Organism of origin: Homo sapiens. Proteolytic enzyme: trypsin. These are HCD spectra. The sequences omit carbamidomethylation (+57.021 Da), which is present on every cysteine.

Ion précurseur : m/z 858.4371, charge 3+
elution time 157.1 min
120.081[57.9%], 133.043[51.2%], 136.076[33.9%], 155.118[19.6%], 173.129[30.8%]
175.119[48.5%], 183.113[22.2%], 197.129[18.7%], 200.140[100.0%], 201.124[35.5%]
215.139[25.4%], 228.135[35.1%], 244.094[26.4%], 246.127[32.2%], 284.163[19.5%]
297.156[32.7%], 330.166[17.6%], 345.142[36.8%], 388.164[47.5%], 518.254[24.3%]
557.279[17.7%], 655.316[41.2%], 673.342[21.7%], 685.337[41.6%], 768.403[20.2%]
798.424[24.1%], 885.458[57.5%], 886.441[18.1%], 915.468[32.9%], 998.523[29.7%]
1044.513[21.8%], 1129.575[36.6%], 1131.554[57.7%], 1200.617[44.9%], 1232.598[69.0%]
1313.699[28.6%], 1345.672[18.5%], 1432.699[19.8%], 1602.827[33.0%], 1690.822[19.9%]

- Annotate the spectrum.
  {"Imm-F": 120.081, "a2": 173.129, "y1": 175.119, "b2-18": 183.113, "int LT-18": 197.129, "int NL-28": 200.140, "b2": 201.124, "int LT": 215.139, "int NL": 228.135, "int ESL": 330.166, "y4": 518.254, "y9-18^2": 557.279, "y5": 655.316, "y11^2": 673.342, "y6": 768.403, "y7": 915.468, "y8": 1044.513, "y9": 1131.554, "y10": 1232.598, "y11": 1345.672, "y12": 1432.699}

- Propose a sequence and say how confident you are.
  VTQNLTLIEESLTSEFIHDIDR (confidence 99%)

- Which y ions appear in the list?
  y1, y4, y5, y6, y7, y8, y9, y10, y11 and y12.